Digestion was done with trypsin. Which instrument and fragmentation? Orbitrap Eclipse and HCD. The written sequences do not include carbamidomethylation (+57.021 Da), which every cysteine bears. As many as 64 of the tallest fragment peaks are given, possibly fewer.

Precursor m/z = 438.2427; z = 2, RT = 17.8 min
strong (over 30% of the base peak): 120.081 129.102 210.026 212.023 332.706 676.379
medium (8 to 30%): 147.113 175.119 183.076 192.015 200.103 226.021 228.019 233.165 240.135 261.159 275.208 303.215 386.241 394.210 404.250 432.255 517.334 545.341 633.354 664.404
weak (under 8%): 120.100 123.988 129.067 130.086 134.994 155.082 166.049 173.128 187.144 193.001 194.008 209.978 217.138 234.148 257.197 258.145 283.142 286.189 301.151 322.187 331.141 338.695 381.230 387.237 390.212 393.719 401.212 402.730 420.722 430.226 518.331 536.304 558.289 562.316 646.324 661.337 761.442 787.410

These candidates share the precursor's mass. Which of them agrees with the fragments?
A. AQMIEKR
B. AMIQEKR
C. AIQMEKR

Answer: A
The b and y ion matches total 9 for A, 4 for B and 4 for C.

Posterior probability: 99%
Marked peaks: 175.119 is y1 | 303.215 is y2 | 432.255 is y3 | 545.341 is y4 | 676.379 is y5 | 338.695 is y5^2 | 402.730 is y6^2 | 200.103 is b2 | 331.141 is b3 | 286.189 is y2-NH3 | 787.410 is y6-NH3 | 393.719 is y6-H2O^2 | 394.210 is y6-NH3^2 | 183.076 is b2-NH3